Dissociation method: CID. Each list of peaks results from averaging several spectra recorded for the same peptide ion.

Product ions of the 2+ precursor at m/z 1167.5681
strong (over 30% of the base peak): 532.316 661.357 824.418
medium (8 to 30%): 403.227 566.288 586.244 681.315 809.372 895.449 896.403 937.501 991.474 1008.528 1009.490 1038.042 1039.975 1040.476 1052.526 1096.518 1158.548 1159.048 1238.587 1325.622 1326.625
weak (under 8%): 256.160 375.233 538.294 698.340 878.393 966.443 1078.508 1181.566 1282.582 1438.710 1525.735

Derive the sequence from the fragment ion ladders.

The precursor at m/z 1167.5681, charge 2+, has a neutral mass of 2333.122 Da.

Series: y; read from: C-terminus; start: water plus a proton (19.018):
y 532.316: +513.298 = an unassigned stretch
y 661.357: +129.041 = E
y 824.418: +163.061 = Y
y 937.501: +113.083 = L/I
y 1052.526: +115.025 = D
y 1181.566: +129.040 = E
y 1238.587: +57.021 = G
y 1325.622: +87.035 = S
y 1438.710: +113.088 = L/I
y 1525.735: +87.025 = S
The whole peptide (MH+) lies 808.39 above the last y ion, matching an unassigned stretch

Series: b; read from: N-terminus; start: a proton (1.007):
b 256.160: +255.153 = a gap consistent with R + V
b 403.227: +147.067 = F
b 566.288: +163.061 = Y
b 681.315: +115.027 = D
b 809.372: +128.057 = Q
b 896.403: +87.031 = S
b 1009.490: +113.087 = L/I
b 1096.518: +87.028 = S
b 1282.582: +186.064 = a gap consistent with W, or A + D, or E + G

Reading, N- to C-terminus: [255.153 Da]FYDQSLSGEDLYE[513.298 Da] (unresolved stretches are given as masses). Read L as L or I.

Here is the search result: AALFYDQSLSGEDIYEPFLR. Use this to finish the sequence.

255.153 Da is AAL, whose residues add up to 255.158.
513.298 Da is PFLR, whose residues add up to 513.306.
Peptide mass: 2333.122 Da (calculated).

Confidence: high
Ions assigned: y4 (532.32), y5 (661.36), y6 (824.42), y7 (937.50), y8 (1052.53), y9 (1181.57), y10 (1238.59), y11 (1325.62), y12 (1438.71), y13 (1525.74), y16^2+ (966.44), y17^2+ (1039.98), b3 (256.16), b4 (403.23), b5 (566.29), b6 (681.32), b7 (809.37), b8 (896.40), b9 (1009.49), b10 (1096.52), b12 (1282.58), b8-18 (878.39), b9-18 (991.47), b10-18 (1078.51), a4 (375.23), a5 (538.29), precursor-18^2+ (1158.55), precursor-17^2+ (1159.05), y17^2+ isotope (1040.48), y11 isotope (1326.63)